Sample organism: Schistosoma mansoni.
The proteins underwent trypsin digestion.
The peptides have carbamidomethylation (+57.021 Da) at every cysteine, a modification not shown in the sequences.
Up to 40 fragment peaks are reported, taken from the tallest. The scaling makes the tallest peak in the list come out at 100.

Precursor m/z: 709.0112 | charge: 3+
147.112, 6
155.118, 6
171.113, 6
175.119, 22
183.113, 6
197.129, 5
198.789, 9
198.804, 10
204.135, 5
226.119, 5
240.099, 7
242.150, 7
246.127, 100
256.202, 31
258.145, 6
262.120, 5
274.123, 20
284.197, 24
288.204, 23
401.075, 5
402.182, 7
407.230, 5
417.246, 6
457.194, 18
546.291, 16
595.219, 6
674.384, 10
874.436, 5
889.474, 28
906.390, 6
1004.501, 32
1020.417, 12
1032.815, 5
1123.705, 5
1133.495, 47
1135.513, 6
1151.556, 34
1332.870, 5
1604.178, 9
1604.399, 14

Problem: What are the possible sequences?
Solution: CLQESIDKFDSQKEELR - 0.99

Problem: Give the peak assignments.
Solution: a2 (246.127), y8 (1004.501), y7 (889.474), y2 (288.204), y1 (175.119), b2 (274.123), y4 (546.291), y5 (674.384), b3 (402.182), int. LQ (242.150), int. KE (258.145), y3 (417.246)

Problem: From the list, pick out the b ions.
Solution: b2 and b3.

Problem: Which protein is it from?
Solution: Sh3 domain grb2-like protein B1 (Endophilin B1) (G4V6X1), residues 208 to 224.